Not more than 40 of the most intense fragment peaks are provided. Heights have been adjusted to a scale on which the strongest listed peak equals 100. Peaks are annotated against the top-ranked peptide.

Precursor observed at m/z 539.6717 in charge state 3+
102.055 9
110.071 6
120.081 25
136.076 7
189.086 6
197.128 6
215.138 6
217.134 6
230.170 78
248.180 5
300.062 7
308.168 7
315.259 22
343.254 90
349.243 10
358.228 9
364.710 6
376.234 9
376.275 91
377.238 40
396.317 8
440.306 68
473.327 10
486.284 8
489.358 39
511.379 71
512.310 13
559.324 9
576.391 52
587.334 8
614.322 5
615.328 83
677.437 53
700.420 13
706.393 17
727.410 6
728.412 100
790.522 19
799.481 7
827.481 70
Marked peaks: y1 +K[TMT6plex] = 376.275; y2 +L = 489.358; y3 +S = 576.391; y4 +T = 677.437; y5 +I = 790.522; b1 +[TMT6plex]-Q = 358.228; b3 +AG = 486.284; b4 +E = 615.328; b5 +L = 728.412; b6 +V = 827.481; a4 = 587.334; a5 = 700.420; a6 = 799.481; internal TS = 189.086; internal IT-H2O = 197.128; internal IT = 215.138; imm(E) = 102.055; cleaved tag = 230.170
Peptide candidates:
  [TMT6plex]-QAGELVITSLK[TMT6plex] 99%
Molecular formula: C67[13C]8H131N15[15N]2O21; Calculated monoisotopic mass: 1615.9915 Da; Error: +1.1 ppm; Matched intensity: 59%; Bonds covered: 9 of 10; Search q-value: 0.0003; From protein: Secreted frizzled-related protein 2 (SFRP2, Q9IA96); Location: 261-271; Protein's organism: Gallus gallus; Neutral mass: 1615.993 Da; Order not fixed by the main ion series: A2-G3

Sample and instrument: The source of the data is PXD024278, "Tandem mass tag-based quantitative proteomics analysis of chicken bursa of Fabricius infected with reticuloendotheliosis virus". The sample analysed here came from Gallus gallus. The study examines how reticuloendotheliosis virus infection changes the proteome of the chicken bursa of Fabricius over time. Uninfected control chickens were compared with chickens 7, 14, 21 and 28 days after intraperitoneal infection, three chickens per group, using TMT labelling with all groups pooled in each multiplexed set. Recorded for this sample: strain: specific-pathogen-free chicken; material: bursa of Fabricius; fraction: 8. Proteolytic enzyme: trypsin. MS2 spectra: HCD, acquired on Q Exactive Plus.